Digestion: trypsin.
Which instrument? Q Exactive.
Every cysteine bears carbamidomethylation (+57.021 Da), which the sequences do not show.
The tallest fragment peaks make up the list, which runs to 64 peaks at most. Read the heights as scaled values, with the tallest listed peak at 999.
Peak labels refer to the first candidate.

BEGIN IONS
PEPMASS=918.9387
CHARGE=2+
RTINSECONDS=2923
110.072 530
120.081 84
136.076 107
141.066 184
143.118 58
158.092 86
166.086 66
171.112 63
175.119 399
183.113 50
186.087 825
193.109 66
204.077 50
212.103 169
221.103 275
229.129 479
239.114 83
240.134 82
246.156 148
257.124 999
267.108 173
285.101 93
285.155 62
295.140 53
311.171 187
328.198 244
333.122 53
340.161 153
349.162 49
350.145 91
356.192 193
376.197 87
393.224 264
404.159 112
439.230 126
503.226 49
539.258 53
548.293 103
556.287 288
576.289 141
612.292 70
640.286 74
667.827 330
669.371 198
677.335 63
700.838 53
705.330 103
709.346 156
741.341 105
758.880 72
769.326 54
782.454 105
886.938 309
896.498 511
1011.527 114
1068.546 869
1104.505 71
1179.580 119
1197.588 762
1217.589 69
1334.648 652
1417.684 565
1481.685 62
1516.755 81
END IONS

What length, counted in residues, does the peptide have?
The peptide is 17 residues long.

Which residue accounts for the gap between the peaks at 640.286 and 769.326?
The difference is 129.040, which corresponds to glutamate (E), residue mass 129.043.

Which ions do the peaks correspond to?
| m/z | ion |
|---|---|
| 175.12 | y1 +R |
| 246.16 | y2 +A |
| 393.22 | y3 +F |
| 556.29 | y4 +Y |
| 669.37 | y5 +L |
| 782.45 | y6 +L |
| 896.50 | y7 +N |
| 1011.53 | y8 +D |
| 1068.55 | y9 +G |
| 1197.59 | y10 +E |
| 1334.65 | y11 +H |
| 667.83 | y11^2+ |
| 1481.69 | y12 +M[+15.9949] |
| 741.34 | y12^2+ |
| 186.09 | b3 +GGA |
| 257.12 | b4 +A |
| 356.19 | b5 +V |
| 503.23 | b6 +M[+15.9949] |
| 640.29 | b7 +H |
| 769.33 | b8 +E |
| 229.13 | y2-NH3 |
| 376.20 | y3-NH3 |
| 539.26 | y4-NH3 |
| 1179.58 | y10-H2O |
| 1417.68 | y12-CH4SO |
| 709.35 | y12-CH4SO^2+ |
| 1516.76 | y13-CH4SO |
| 239.11 | b4-H2O |
| 439.23 | b6-CH4SO |
| 576.29 | b7-CH4SO |
| 705.33 | b8-CH4SO |
| 1104.51 | b12-CH4SO |
| 1217.59 | b13-CH4SO |
| 158.09 | a3 |
| 328.20 | a5 |
| 612.29 | a7 |
| 886.94 | parent-CH4SO^2+ |
| 143.12 | internal-AV-CO |
| 171.11 | internal-AV |
| 267.11 | internal-HE |
| 285.10 | internal-M[+15.9949]H |
| 110.07 | imm(H) |
| 120.08 | imm(F) |
| 136.08 | imm(Y) |

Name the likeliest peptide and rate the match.
  GGAAVM[+15.9949]HEGDNLLYFAR (0.99)